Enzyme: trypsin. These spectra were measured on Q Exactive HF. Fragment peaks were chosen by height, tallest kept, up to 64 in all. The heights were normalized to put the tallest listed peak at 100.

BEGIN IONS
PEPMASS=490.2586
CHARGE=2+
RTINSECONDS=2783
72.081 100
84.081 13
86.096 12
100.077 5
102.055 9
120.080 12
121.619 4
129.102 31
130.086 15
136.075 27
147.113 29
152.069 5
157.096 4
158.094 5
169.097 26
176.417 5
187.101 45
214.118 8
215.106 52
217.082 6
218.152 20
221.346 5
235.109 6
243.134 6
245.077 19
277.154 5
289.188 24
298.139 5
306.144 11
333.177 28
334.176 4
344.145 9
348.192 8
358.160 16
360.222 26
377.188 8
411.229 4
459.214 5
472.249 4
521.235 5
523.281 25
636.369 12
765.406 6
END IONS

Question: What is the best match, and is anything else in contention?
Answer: VDELYAAAK
Chance of being right: 99%

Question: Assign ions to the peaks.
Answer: 72.081 -> V immonium, 215.106 -> b2, 129.102 -> y1-18, 147.113 -> y1, 136.075 -> Y immonium, 360.222 -> y4, 523.281 -> y5, 289.188 -> y3, 218.152 -> y2, 245.077 -> internal-DE, 358.160 -> internal-DEL, 130.086 -> y1-17, 84.081 -> K-17 immonium, 636.369 -> y6, 86.096 -> L/I immonium, 306.144 -> internal-YAA, 102.055 -> E immonium, 344.145 -> b3, 348.192 -> internal-LYA, 214.118 -> internal-AAA, 765.406 -> y7, 243.134 -> internal-EL, 235.109 -> internal-YA, 217.082 -> internal-DE-28, 277.154 -> internal-LY